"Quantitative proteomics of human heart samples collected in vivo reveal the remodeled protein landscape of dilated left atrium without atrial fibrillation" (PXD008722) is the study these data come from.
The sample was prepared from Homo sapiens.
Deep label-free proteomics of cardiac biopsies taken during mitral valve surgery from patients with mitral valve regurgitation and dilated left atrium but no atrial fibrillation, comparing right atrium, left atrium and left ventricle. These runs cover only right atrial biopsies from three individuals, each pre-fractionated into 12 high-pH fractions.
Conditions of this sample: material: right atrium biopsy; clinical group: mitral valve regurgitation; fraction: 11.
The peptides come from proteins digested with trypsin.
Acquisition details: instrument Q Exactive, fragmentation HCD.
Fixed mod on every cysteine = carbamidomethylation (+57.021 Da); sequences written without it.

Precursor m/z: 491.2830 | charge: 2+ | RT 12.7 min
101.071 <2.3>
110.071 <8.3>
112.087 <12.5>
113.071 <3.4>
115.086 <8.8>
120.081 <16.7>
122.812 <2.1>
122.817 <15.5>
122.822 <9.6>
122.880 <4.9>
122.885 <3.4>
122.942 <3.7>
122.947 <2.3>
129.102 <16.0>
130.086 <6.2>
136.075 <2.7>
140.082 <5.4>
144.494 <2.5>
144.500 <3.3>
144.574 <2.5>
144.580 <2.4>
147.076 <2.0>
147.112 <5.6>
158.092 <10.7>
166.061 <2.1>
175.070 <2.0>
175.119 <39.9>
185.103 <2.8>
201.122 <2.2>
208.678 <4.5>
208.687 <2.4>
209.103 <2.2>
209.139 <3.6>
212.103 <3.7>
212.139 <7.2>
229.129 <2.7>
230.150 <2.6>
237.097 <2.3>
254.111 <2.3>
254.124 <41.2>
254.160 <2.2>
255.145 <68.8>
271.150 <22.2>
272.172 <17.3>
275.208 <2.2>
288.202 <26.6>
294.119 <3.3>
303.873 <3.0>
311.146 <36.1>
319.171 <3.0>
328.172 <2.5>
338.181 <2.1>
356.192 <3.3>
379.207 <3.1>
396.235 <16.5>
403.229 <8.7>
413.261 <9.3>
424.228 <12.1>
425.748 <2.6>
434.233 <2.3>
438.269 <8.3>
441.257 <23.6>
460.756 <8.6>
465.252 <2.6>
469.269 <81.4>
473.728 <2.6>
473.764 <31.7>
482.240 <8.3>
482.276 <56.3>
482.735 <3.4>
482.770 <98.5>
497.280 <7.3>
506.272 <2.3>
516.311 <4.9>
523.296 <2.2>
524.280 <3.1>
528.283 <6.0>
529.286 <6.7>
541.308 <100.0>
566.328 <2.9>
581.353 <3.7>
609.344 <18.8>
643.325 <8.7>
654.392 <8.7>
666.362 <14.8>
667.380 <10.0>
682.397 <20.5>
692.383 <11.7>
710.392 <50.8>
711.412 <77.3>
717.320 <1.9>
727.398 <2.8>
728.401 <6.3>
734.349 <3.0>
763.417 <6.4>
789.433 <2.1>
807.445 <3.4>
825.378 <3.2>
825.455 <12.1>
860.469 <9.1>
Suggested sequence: NRGIPATPR
Reliability: 0.99
Runners-up: none found
Theoretical neutral mass: 980.5516 Da
Error: -0.1 ppm
Share of listed intensity explained: 60%
Cleavages seen: 6 of 8
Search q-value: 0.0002
Organism: Homo sapiens
Observed mass: 980.551 Da
Order not shown by the fragments: N1-R2, P5-A6
Peak assignments: 112.087 = immonium R-17, 158.092 = y1-17, 175.119 = y1, 254.124 = b2-17, 254.160 = y2-18, 255.145 = y2-17, 271.150 = b2, 272.172 = y2, 311.146 = b3-17, 328.172 = b3, 356.192 = y3-17, 413.261 = a4, 424.228 = b4-17, 425.748 = y8-17^2, 441.257 = b4, 482.276 = parent-18^2, 482.770 = parent-17^2, 523.296 = y5-18, 524.280 = y5-17, 541.308 = y5, 581.353 = a6, 609.344 = b6, 654.392 = y6, 682.397 = a7, 692.383 = b7-18, 710.392 = b7, 711.412 = y7, 789.433 = b8-18, 807.445 = b8